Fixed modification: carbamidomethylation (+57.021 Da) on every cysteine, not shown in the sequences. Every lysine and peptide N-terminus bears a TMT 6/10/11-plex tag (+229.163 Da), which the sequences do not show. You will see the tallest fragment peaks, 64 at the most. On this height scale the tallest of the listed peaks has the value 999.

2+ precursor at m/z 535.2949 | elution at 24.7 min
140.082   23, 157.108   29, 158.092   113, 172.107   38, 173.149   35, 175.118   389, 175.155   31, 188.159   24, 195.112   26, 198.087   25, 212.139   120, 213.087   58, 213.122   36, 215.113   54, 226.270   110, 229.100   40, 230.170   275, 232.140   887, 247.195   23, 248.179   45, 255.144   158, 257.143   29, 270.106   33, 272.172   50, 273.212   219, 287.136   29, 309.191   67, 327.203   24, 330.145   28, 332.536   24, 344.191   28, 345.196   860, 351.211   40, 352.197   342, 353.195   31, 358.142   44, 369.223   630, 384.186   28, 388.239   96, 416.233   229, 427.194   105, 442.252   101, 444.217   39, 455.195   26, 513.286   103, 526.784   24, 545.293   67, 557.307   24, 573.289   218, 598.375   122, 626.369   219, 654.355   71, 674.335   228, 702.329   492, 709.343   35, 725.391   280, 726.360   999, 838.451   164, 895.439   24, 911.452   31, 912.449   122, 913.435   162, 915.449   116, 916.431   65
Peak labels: 175.118 [y1+ +R] | 232.140 [y2+ +G] | 444.217 [y4+ +PD] | 557.307 [y5+ +L] | 654.355 [y6+ +P] | 725.391 [y7+ +A] | 345.196 [b1+ +D] | 416.233 [b2+ +A] | 513.286 [b3+ +P] | 626.369 [b4+ +L] | 838.451 [b6+ +PD] | 157.108 [y1-H2O+] | 158.092 [y1-NH3+] | 215.113 [y2-NH3+] | 427.194 [y4-NH3+] | 388.239 [a2+] | 598.375 [a4+] | 526.784 [parent-NH3++] | 213.087 [internal PD] | 270.106 [internal PDG] | 230.170 [whole tag]
Best candidate: DAPLPDGR (99%)
PTMs: only the fixed ones | Monoisotopic mass: 1068.5767 Da | Mass error: -1.3 ppm | Bonds covered: 6 of 7 | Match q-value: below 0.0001 | Protein's organism: Homo sapiens | Precursor neutral mass: 1068.575 Da | Order not fixed by the main ion series: P5-D6

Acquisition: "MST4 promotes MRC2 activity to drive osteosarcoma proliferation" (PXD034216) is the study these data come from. The sample was sourced from Homo sapiens. Experimental condition: strain: SaOS-2; material: osteosarcoma cells; tmt mix: MST4 overexpression and empty vector control, three replicates each. Proteins were cut into peptides with trypsin. Note that the data were acquired on Orbitrap Fusion with HCD fragmentation.